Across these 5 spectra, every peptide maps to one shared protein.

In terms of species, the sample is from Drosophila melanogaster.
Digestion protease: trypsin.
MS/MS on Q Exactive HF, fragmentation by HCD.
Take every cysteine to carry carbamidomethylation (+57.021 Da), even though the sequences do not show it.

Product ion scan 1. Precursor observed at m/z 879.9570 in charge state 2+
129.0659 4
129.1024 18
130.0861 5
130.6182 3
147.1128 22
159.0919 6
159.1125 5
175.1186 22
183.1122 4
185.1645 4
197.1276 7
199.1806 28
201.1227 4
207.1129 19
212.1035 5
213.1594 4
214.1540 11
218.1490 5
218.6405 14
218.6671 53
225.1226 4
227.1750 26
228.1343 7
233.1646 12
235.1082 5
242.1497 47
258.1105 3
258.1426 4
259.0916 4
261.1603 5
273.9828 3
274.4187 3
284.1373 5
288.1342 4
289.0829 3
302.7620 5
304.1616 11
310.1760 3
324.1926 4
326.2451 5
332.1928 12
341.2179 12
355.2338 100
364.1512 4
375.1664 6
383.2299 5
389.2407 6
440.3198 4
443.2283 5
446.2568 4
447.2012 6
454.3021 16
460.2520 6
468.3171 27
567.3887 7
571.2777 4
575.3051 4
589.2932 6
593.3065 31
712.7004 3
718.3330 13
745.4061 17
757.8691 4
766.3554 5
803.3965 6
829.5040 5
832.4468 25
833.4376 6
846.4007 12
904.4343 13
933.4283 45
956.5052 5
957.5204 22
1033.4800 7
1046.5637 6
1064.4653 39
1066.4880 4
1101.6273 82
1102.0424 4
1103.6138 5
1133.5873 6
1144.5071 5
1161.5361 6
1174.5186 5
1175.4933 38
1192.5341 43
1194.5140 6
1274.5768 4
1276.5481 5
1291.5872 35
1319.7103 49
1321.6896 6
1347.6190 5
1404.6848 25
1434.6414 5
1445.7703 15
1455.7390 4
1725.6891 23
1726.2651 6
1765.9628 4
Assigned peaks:
147.1128: y1
218.1490: y2
332.1928: y3
460.2520: y4
589.2932: y5
718.3330: y6
846.4007: y7
933.4283: y8
1064.4653: y9
1192.5341: y10
1291.5872: y11
1404.6848: y12
227.1750: b2
355.2338: b3
468.3171: b4
567.3887: b5
129.1024: y1-H2O
130.0861: y1-NH3
201.1227: y2-NH3
443.2283: y4-NH3
571.2777: y5-H2O
1174.5186: y10-H2O
1175.4933: y10-NH3
1274.5768: y11-NH3
757.8691: y13-H2O^2
199.1806: a2
440.3198: a4
185.1645: int LV-CO
213.1594: int LV
214.1540: int LQ-CO
228.1343: int VQ
242.1497: int LQ
258.1105: int QE
259.0916: int EE
341.2179: int QLV
454.3021: int LQLV
Best hit: LLQLVQMSQEEQNAK (99%)

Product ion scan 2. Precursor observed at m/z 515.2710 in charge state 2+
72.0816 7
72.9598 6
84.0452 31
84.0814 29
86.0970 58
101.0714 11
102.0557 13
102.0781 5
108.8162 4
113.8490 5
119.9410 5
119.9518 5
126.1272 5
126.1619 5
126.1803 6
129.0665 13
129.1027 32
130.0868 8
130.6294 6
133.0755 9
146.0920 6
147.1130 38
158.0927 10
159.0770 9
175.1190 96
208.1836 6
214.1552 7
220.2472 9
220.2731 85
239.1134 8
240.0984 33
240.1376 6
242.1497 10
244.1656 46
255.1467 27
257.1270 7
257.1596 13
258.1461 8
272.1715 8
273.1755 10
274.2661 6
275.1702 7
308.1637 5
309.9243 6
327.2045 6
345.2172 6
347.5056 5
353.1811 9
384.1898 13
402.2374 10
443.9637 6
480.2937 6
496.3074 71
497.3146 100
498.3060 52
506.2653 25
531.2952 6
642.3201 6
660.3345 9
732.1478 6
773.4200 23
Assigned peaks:
147.1130: y1
275.1702: y2
531.2952: y4
660.3345: y5
773.4200: y6
257.1270: b2
129.1027: y1-H2O
130.0868: y1-NH3
258.1461: y2-NH3
642.3201: y5-H2O
239.1134: b2-H2O
240.0984: b2-NH3
353.1811: b3-NH3
101.0714: a1
506.2653: precursor-H2O^2
84.0452: imm. E-H2O
84.0814: imm. K-NH3
86.0970: imm. L/I
102.0557: imm. E
Best hit: QQLEQQQK (99%)

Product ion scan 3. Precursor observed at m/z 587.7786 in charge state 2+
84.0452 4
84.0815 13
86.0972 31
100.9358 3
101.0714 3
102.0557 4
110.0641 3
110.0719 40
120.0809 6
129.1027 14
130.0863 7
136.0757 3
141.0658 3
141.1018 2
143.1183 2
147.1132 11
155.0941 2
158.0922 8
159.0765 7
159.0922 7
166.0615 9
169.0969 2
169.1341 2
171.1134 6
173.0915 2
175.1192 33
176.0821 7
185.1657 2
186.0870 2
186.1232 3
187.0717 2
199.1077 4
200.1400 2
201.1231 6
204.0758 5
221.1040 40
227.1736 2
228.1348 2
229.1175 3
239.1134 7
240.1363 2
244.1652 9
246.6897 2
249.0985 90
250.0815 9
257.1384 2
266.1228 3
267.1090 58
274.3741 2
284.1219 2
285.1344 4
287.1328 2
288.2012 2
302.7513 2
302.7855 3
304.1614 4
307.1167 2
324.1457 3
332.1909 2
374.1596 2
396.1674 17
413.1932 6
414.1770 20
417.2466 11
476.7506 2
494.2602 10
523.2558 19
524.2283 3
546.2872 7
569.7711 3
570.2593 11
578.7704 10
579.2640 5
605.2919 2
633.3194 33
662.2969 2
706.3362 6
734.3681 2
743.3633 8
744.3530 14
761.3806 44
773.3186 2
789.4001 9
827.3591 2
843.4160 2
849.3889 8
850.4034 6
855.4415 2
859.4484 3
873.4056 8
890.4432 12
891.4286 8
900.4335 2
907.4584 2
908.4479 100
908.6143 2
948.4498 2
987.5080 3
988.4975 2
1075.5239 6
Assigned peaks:
175.1192: y1
304.1614: y2
417.2466: y3
546.2872: y4
633.3194: y5
761.3806: y6
908.4479: y7
523.2558: y8^2
267.1090: b2
414.1770: b3
158.0922: y1-NH3
287.1328: y2-NH3
743.3633: y6-H2O
744.3530: y6-NH3
890.4432: y7-H2O
891.4286: y7-NH3
249.0985: b2-H2O
396.1674: b3-H2O
524.2283: b4-H2O
102.0557: a1
239.1134: a2
578.7704: precursor-H2O^2
579.2640: precursor-NH3^2
257.1384: int HF-CO
285.1344: int HF
413.1932: int HFQ
84.0452: imm. E-H2O
86.0972: imm. L/I
101.0714: imm. Q
110.0719: imm. H
120.0809: imm. F
Best hit: EHFQSELER (99%)

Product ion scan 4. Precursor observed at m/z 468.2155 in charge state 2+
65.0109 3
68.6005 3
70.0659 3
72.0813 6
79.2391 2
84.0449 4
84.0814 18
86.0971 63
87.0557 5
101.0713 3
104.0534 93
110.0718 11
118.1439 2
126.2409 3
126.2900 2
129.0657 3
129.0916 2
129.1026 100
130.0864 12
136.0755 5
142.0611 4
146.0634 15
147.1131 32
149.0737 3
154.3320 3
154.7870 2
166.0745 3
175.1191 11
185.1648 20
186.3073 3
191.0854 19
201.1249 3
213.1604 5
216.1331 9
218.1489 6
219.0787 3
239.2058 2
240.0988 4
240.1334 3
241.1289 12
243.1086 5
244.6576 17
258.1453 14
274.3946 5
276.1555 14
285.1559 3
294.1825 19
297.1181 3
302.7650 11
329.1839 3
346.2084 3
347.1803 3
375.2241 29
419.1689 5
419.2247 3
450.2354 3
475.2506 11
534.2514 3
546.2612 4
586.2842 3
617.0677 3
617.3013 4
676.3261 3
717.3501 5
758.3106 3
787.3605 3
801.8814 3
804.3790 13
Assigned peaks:
147.1131: y1
218.1489: y2
346.2084: y3
475.2506: y4
717.3501: y6
804.3790: y7
219.0787: b2
129.1026: y1-H2O
130.0864: y1-NH3
201.1249: y2-NH3
329.1839: y3-NH3
586.2842: y5-NH3
787.3605: y7-NH3
191.0854: a2
84.0449: imm. E-H2O
84.0814: imm. K-NH3
87.0557: imm. N
101.0713: imm. Q
104.0534: imm. M
Best hit: MSNQEQAK (99%)

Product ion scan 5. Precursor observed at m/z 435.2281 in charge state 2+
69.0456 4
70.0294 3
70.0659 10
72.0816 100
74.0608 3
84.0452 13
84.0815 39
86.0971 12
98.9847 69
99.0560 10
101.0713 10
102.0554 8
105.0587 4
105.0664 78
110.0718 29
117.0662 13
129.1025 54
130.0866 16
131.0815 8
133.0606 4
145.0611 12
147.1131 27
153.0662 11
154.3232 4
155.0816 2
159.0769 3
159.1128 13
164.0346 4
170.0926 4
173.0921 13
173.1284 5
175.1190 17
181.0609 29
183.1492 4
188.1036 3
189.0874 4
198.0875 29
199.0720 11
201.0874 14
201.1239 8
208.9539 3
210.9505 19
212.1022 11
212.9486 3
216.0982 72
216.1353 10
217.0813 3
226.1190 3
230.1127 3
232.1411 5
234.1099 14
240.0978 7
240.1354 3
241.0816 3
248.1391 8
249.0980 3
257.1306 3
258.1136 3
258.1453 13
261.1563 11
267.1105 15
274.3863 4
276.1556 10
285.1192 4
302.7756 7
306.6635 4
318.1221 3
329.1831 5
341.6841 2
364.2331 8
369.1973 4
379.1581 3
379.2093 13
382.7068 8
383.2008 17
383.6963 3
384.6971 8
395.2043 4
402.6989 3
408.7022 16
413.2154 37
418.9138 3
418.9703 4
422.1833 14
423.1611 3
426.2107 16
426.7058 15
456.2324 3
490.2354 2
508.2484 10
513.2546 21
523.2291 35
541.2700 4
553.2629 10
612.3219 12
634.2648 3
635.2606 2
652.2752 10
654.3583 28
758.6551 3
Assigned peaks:
147.1131: y1
276.1556: y2
413.2154: y3
541.2700: y4
654.3583: y5
216.0982: b2
329.1831: b3
129.1025: y1-H2O
130.0866: y1-NH3
258.1453: y2-H2O
395.2043: y3-H2O
382.7068: y6-H2O^2
383.2008: y6-NH3^2
198.0875: b2-H2O
199.0720: b2-NH3
188.1036: a2
379.2093: int LQH
508.2484: int LQHE
84.0452: imm. E-H2O
84.0815: imm. K-NH3
86.0971: imm. L/I
101.0713: imm. Q
102.0554: imm. E
110.0718: imm. H
Best hit: SQLQHEK (99%)

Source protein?
Bruchpilot, isoform N (brp, A0ACD4DAP6).